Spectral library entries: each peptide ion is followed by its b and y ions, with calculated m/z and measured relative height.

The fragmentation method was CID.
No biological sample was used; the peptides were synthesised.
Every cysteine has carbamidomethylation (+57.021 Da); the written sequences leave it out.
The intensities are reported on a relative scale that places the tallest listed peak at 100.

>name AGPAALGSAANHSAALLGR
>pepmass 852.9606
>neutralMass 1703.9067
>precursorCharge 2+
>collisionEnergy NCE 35
1224.644  100 "y13"
1009.554  46 "y10"
1167.623  31 "y12"
1337.728  31 "y14"
938.517  30 "y9"
1080.591  29 "y11"
687.415  26 "y7"
788.931  26 "y17^2+"
824.474  24 "y8"
669.368  20 "y14^2+"
1018.506  15 "b12"
704.886  14 "y15^2+"
481.277  13 "b6"
1473.781  12 "b17"
600.383  11 "y6"
368.193  10 "b5"
1360.697  10 "b16"
1247.613  10 "b15"
696.367  9 "b9"
1408.766  9 "y15"
529.346  8 "y5"
458.309  8 "y4"
1105.538  8 "b13"
1176.576  7 "b14"
345.224  6 "y3"
767.405  6 "b10"
612.826  6 "y13^2+"
817.442  6 "y18^2+"
538.298  4 "b7"
297.156  4 "b4"
625.330  3 "b8"
1530.802  3 "b18"
881.448  3 "b11"
1479.803  2 "y16"
584.315  2 "y12^2+"
624.310  1 "b15^2+"
540.799  1 "y11^2+"
740.405  1 "y16^2+"
680.852  1 "b16^2+"
737.394  1 "b17^2+"
509.757  1 "b12^2+"
505.281  1 "y10^2+"
588.791  1 "b14^2+"
553.273  1 "b13^2+"
765.905  1 "b18^2+"
1576.855  1 "y17"
232.140  1 "y2"
$$$$

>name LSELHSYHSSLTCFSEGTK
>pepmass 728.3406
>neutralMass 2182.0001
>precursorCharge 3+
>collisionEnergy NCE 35
870.886  100 "y15^2+"
929.403  87 "y8"
627.809  58 "b11^2+"
927.428  48 "y16^2+"
828.356  48 "y7"
484.235  40 "b8^2+"
678.333  37 "b12^2+"
668.325  37 "y6"
758.348  35 "b13^2+"
758.840  35 "y13^2+"
802.357  33 "y14^2+"
1035.465  26 "y18^2+"
1129.519  26 "y10"
1042.487  21 "y9"
571.267  21 "b10^2+"
527.751  20 "b9^2+"
831.883  18 "b14^2+"
1216.551  17 "y11"
521.257  15 "y5"
580.309  14 "b5"
967.463  13 "b8"
330.166  13 "b3"
830.404  13 "b7"
667.341  11 "b6"
465.205  10 "y8^2+"
968.431  9 "b17^2+"
875.399  9 "b15^2+"
414.681  9 "y7^2+"
939.920  9 "b16^2+"
608.779  8 "y11^2+"
305.182  8 "y3"
1353.610  7 "y12"
434.225  6 "y4"
443.250  6 "b4"
565.263  5 "y10^2+"
1018.955  5 "b18^2+"
1141.527  4 "b10"
1254.611  4 "b11"
248.160  3 "y2"
1054.495  2 "b9"
1355.659  2 "b12"
290.658  1 "b5^2+"
217.616  1 "y4^2+"
1516.674  1 "y13"
$$$$

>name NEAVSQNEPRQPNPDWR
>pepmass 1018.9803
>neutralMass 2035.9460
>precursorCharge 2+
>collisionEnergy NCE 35
1676.762  100 "b15"
361.198  73 "y2"
1165.586  25 "y9"
897.438  23 "y15^2+"
784.374  9 "y6"
872.374  8 "b8"
1464.683  6 "b13"
583.297  6 "y9^2+"
1125.528  5 "b10"
1253.587  5 "b11"
573.278  3 "y4"
1862.842  3 "b16"
912.432  3 "y7"
704.839  2 "y11^2+"
315.130  2 "b3"
961.959  2 "y16^2+"
768.869  2 "y12^2+"
812.385  2 "y13^2+"
629.289  1 "b6"
1294.629  1 "y10"
1350.640  1 "b12"
743.332  1 "b7"
414.198  1 "b4"
647.818  1 "y10^2+"
501.230  1 "b5"
969.427  1 "b9"
687.321  1 "y5"
627.297  1 "b11^2+"
476.225  1 "y3"
1068.533  1 "y8"
1623.762  1 "y13"
563.268  1 "b10^2+"
781.371  1 "b14^2+"
$$$$

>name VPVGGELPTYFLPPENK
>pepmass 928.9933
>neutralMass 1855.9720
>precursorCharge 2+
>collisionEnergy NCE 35
584.304  100 "y5"
1273.683  67 "b12"
1205.620  64 "y10"
879.459  22 "y16^2+"
652.366  18 "b7"
1318.704  14 "y11"
697.388  12 "y6"
1561.790  10 "y14"
1160.599  9 "b11"
844.456  8 "y7"
487.251  8 "y4"
539.282  6 "b6"
1013.530  5 "b10"
1660.858  5 "y15"
1504.768  4 "y13"
1007.520  4 "y8"
1370.735  3 "b13"
850.467  2 "b9"
1108.567  2 "y9"
1447.747  2 "y12"
1596.831  2 "b15"
410.240  2 "b5"
603.314  1 "y10^2+"
830.933  1 "y15^2+"
781.398  1 "y14^2+"
353.218  1 "b4"
296.197  1 "b3"
749.419  1 "b8"
261.156  1 "y2"
390.198  1 "y3"
1710.874  1 "b16"
659.856  1 "y11^2+"
1467.788  1 "b14"
504.263  1 "y8^2+"
724.377  1 "y12^2+"
1757.911  1 "y16"
$$$$

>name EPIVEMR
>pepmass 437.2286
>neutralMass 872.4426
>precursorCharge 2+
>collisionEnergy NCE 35
306.159  100 "y2"
534.270  50 "y4"
324.181  45 "y5^2+"
175.119  22 "y1"
647.354  11 "y5"
372.707  3 "y6^2+"
227.103  2 "b2"
568.298  2 "b5"
744.407  1 "y6"
340.187  1 "b3"
699.338  1 "b6"
439.255  1 "b4"
435.202  1 "y3"
$$$$

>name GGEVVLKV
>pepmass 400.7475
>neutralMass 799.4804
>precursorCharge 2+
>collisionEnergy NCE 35
683.409  100 "b7"
555.314  57 "b6"
458.334  45 "y4"
442.230  30 "b5"
359.265  23 "y3"
557.402  22 "y5"
246.181  21 "y2"
244.093  12 "b3"
118.086  9 "y1"
229.670  6 "y4^2+"
686.445  2 "y6"
372.237  1 "y7^2+"
115.050  1 "b2"
279.205  1 "y5^2+"
743.466  1 "y7"
$$$$

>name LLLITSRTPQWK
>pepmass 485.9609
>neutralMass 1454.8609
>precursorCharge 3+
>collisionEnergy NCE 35
615.354  100 "y10^2+"
558.812  17 "y9^2+"
227.175  15 "b2"
502.270  8 "y8^2+"
671.896  7 "y11^2+"
340.259  4 "b3"
449.790  2 "b8^2+"
451.746  2 "y7^2+"
453.344  2 "b4"
399.266  1 "b7^2+"
659.351  1 "y5"
408.230  1 "y6^2+"
655.385  1 "b11^2+"
554.391  1 "b5"
641.423  1 "b6"
279.655  1 "y4^2+"
461.251  1 "y3"
797.524  1 "b7"
898.572  1 "b8"
815.452  1 "y6"
147.113  1 "y1"
330.179  1 "y5^2+"
1123.683  1 "b10"
333.192  1 "y2"
$$$$

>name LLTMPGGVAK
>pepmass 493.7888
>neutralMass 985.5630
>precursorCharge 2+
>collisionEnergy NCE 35
760.402  100 "y8"
528.314  43 "y6"
227.175  30 "b2"
659.354  13 "y7"
328.223  11 "b3"
459.264  7 "b4"
380.705  5 "y8^2+"
431.261  3 "y5"
437.247  3 "y9^2+"
873.486  2 "y9"
840.465  2 "b9"
769.428  1 "b8"
264.661  1 "y6^2+"
218.150  1 "y2"
374.240  1 "y4"
556.316  1 "b5"
147.113  1 "y1"
613.338  1 "b6"
330.181  1 "y7^2+"
670.359  1 "b7"
317.218  1 "y3"
216.134  1 "y5^2+"
$$$$

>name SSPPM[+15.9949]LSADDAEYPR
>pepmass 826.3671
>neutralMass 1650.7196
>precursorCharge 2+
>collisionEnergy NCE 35
739.335  100 "y13^2+"
1023.438  3 "y9"
1380.562  3 "b13"
1380.610  3 "y12"
936.406  2 "y8"
435.235  2 "y3"
1217.499  2 "b12"
635.315  1 "y5"
865.369  1 "y7"
629.296  1 "b6"
750.342  1 "y6"
1136.522  1 "y10"
272.124  1 "b3"
272.172  1 "y2"
716.328  1 "b7"
564.278  1 "y4"
782.851  1 "y14^2+"
902.392  1 "b9"
1017.419  1 "b10"
787.365  1 "b8"
1088.456  1 "b11"
516.212  1 "b5"
690.809  1 "y12^2+"
1477.615  1 "b14"
1477.663  1 "y13"
642.282  1 "y11^2+"
1283.557  1 "y11"
369.177  1 "b4"
512.223  1 "y9^2+"
433.188  1 "y7^2+"
$$$$